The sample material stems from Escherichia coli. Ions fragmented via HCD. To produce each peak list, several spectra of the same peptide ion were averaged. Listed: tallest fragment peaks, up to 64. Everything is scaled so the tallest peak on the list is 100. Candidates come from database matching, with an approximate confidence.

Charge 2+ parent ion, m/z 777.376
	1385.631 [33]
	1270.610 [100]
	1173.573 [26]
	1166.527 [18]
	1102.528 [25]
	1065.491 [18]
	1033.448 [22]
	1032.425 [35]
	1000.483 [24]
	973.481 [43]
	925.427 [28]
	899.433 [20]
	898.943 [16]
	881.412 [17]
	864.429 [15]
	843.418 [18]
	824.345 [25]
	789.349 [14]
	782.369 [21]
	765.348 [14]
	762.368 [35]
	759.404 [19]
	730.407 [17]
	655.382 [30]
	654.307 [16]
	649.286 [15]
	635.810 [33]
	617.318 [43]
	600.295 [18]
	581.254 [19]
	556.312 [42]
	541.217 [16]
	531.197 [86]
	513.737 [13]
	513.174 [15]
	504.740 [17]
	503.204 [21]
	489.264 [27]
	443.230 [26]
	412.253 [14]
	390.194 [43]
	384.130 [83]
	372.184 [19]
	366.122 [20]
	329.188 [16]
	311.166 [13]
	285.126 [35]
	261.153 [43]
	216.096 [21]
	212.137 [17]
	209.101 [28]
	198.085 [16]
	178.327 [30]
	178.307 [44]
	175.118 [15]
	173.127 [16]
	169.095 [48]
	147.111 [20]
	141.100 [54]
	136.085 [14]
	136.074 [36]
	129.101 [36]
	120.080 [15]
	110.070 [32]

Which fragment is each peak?
147.11  y1+
261.15  y2+
390.19  y3+
489.26  y4+
617.32  y5+
730.41  y6+
973.48  y8+
1102.53  y9+
1173.57  y10+
1270.61  y11+
635.81  y11++
1385.63  y12+
169.10  b2+
581.25  b6+
824.35  b8+
1065.49  b10+
129.10  y1-H2O+
372.18  y3-H2O+
600.30  y5-NH3+
141.10  a2+
541.22  int PAENE
654.31  int PAENEI

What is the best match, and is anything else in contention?
PADPAENEIQVENK
Reliability: 0.99
Other contenders: none

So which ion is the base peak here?
The m/z 1270.610 peak is y11+, meaning the last 11 residues (PAENEIQVENK), charge 1+.

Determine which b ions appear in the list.
b2, b6, b8 and b10.